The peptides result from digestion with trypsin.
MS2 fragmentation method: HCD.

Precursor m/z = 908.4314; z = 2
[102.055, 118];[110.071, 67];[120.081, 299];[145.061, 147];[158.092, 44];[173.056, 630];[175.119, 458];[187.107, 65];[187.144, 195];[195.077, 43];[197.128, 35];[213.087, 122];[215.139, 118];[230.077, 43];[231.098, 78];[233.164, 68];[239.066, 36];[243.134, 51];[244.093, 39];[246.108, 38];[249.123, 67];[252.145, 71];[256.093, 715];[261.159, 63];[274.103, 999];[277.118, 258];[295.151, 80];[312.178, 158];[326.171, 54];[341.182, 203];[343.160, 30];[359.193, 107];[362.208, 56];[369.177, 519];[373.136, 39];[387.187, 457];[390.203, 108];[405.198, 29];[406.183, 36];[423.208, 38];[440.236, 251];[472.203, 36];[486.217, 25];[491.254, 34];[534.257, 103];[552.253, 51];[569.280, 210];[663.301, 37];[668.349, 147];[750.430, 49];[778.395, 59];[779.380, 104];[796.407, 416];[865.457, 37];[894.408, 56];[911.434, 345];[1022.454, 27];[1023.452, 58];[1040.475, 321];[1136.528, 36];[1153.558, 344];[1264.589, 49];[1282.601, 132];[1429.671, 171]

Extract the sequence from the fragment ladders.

The precursor sits at m/z 908.4314 with charge 2+, so the neutral mass is 1814.848 Da.

y ladder from the C-terminus, baseline water + proton = 19.018:
y1 175.119: +156.101 = R
y2 312.178: +137.059 = H
y3 440.236: +128.058 = Q
y4 569.280: +129.044 = E
y5 668.349: +99.069 = V
y6 796.407: +128.058 = Q
y7 911.434: +115.027 = D
y8 1040.475: +129.041 = E
y9 1153.558: +113.083 = L/I
y10 1282.601: +129.043 = E
y11 1429.671: +147.070 = F
MH+ - last y ion: 386.18 = an unresolved gap

b series, N-terminal residue first, counted from a proton (1.007):
b ion 173.056: +172.049 = perhaps D + G (order unknown)
b ion 274.103: +101.047 = T
b ion 387.187: +113.084 = L/I
b ion 534.257: +147.070 = F
b ion 663.301: +129.044 = E

Putting the steps together: [172.049 Da]TLFELEDQVEQHR. This is not a full sequence. I and L are not distinguished.

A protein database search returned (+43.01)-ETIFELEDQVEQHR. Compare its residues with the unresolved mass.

Gap 172.049 -> (+43.01)-E (172.048)
The whole peptide comes to 1814.844 Da, against 1814.848 measured.

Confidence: confident
Ions assigned:
immonium E	102.06
immonium H	110.07
immonium F	120.08
a1	145.06
y1-NH3	158.09
b1	173.06
y1	175.12
int TI-CO	187.14
int TI-H2O	197.13
int TI	215.14
int IF-CO	233.16
int EL	243.13
int DQ	244.09
a2	246.11
int FE-CO	249.12
b2-H2O	256.09
int IF	261.16
b2	274.10
int FE	277.12
y2-NH3	295.15
y2	312.18
int DQV	343.16
a3	359.19
int TIF	362.21
b3-H2O	369.18
int EDQ	373.14
b3	387.19
int IFE	390.20
y3-NH3	423.21
y3	440.24
int EDQV	472.20
int LEDQ	486.22
int TIFE	491.25
b4	534.26
y4-NH3	552.25
y4	569.28
b5	663.30
y5	668.35
y6-H2O	778.40
y6-NH3	779.38
y6	796.41
y7-NH3	894.41
y7	911.43
y8-NH3	1023.45
y8	1040.48
y9-NH3	1136.53
y9	1153.56
y10-H2O	1264.59
y10	1282.60
y11	1429.67